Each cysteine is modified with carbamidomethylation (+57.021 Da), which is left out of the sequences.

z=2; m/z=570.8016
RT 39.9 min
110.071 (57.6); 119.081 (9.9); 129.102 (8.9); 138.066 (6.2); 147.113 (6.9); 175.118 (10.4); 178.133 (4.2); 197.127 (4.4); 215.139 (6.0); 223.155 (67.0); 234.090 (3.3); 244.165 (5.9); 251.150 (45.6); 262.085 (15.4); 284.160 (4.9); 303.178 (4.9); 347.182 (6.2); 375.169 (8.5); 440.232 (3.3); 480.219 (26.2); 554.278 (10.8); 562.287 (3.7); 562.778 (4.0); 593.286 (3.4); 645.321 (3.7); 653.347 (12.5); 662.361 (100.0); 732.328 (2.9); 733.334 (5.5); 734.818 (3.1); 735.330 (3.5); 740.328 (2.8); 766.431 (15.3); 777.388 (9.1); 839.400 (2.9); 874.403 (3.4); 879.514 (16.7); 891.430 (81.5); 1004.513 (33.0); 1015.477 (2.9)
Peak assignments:
m/z 175.118: y(1) +R
m/z 303.178: y(2) +Q
m/z 440.232: y(3) +H
m/z 554.278: y(4) +N
m/z 653.347: y(5) +V
m/z 766.431: y(6) +L
m/z 879.514: y(7) +L
m/z 262.085: b(2) +TC
m/z 375.169: b(3) +L
m/z 234.090: a(2)
m/z 562.287: precursor-NH3^2
m/z 110.071: H immonium
Candidates: {"TCLLVNHQR": "99%"}
Modifications: only the fixed ones | Monoisotopic mass: 1139.5870 Da | Cleavages seen: 7 of 8 | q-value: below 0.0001 | Order not shown by the fragments: T1-C2
Probable second peptide in the scan: HINDPYVQR/2 at m/z 571.29, with b(2) 251.150, b(4) 480.219, y(5) 662.361, y(6) 777.388, b(7) 839.400, y(7) 891.430, y(8) 1004.513

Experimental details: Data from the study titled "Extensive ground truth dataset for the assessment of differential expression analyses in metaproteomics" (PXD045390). enzyme=trypsin. Instrument: Orbitrap Exploris 480 (fragmentation by HCD).